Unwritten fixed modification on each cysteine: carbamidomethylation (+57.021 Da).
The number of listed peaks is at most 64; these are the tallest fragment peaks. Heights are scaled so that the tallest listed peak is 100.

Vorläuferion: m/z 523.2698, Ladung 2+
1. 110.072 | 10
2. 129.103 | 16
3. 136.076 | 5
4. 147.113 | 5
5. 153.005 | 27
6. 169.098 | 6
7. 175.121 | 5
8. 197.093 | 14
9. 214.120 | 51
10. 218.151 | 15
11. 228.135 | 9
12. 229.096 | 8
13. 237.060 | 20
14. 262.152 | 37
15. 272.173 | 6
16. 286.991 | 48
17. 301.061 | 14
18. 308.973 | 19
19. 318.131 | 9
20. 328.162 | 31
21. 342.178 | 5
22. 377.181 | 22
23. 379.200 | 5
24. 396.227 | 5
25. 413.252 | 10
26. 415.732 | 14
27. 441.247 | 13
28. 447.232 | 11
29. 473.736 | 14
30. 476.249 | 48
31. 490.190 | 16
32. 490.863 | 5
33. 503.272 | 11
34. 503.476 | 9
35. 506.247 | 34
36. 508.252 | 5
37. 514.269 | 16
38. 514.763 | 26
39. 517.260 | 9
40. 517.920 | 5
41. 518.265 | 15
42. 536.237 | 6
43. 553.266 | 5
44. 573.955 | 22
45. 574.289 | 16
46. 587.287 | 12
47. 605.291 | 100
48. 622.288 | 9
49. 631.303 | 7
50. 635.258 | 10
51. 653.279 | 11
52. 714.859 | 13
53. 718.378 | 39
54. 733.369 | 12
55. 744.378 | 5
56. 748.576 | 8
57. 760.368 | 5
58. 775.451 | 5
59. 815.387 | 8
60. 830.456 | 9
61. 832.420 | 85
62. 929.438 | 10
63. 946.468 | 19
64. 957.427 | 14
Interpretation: VNNLEVDSR (very high)
Formula: C42H72N14O17 | Precursor error: +4.8 ppm | Taxon: Homo sapiens | Neutral mass: 1044.525 Da
Peak annotations:
175.121,y1+ +R
262.152,y2+ +S
377.181,y3+ +D
476.249,y4+ +V
605.291,y5+ +E
718.378,y6+ +L
832.420,y7+ +N
946.468,y8+ +N
473.736,y8++
214.120,b2+ +VN
328.162,b3+ +N
441.247,b4+ +L
587.287,y5-H2O+
815.387,y7-NH3+
929.438,y8-NH3+
197.093,b2-NH3+
553.266,b5-NH3+
413.252,a4+
514.269,precursor-H2O++
228.135,int NL
229.096,int NN
342.178,int NNL

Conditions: Organism of origin: Homo sapiens. Fragmented using HCD.